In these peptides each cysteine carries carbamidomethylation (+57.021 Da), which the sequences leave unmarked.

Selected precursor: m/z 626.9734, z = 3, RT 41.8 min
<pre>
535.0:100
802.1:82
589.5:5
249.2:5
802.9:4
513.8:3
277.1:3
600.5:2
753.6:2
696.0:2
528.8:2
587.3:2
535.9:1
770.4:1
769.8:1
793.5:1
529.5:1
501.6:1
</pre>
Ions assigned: a2 249.2, b2 277.1, y14³⁺ 535.0, y15³⁺ 589.5, y12²⁺ 696.0, y13²⁺ 753.6, y14²⁺ 802.1
Candidates:
#1 LYPDM[+15.9949]LQSSSQLTHSR - 0.90
Precursor mass error: +2.2 ppm
Bond coverage: 4 of 15
Neutral mass: 1877.898 Da
Residues the ladder does not order: M5-R16

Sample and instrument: Species in the dataset: Mus musculus and Rattus norvegicus. Conditions of this sample: material: brain membrane fraction; treatment: affinity purification with anti-TAFA1; method: Orbitrap Elite, CID top10. Enzyme: trypsin. Fragmentation used: CID. Low-resolution MS/MS; allow 0.5 m/z on fragment masses.